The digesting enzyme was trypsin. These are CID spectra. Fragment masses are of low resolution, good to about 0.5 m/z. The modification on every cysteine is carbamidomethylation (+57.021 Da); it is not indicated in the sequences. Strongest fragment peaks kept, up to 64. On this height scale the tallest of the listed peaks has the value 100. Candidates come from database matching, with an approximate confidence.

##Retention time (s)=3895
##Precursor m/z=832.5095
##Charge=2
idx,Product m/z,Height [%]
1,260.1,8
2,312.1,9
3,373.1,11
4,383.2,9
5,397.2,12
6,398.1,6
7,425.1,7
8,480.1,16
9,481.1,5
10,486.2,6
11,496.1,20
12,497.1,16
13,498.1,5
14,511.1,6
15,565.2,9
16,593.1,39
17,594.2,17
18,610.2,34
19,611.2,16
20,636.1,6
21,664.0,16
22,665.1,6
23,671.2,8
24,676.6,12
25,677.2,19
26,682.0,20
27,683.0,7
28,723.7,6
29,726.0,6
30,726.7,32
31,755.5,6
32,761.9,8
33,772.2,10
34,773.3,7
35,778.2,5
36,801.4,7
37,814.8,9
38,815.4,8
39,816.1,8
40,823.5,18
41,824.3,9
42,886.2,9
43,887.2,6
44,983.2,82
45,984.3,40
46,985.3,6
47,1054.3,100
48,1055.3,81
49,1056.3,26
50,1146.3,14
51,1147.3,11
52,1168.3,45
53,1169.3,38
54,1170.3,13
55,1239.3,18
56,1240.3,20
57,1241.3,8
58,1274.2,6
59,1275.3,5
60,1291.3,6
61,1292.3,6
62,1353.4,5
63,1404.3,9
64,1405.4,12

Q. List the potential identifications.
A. {"VLVIANPANTNALILK": "99%"}

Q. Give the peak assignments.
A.
260.1: y2
312.1: b3
373.1: y3
397.2: a4
425.1: b4
486.2: y4
496.1: b5
593.1: b6-NH3
594.2: b6-NH3 isotope
610.2: b6
611.2: b6 isotope
671.2: y6
676.6: y13++
726.7: y14++
772.2: y7
778.2: b8
823.5: precursor-H2O++
886.2: y8
887.2: y8 isotope
1054.3: y10
1055.3: y10 isotope
1168.3: y11
1169.3: y11 isotope
1239.3: y12

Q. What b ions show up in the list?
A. b3, b4, b5, b6 and b8.

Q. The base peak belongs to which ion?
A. For m/z 1054.3, the assignment is y10: the last 10 residues (PANTNALILK), charge 1+.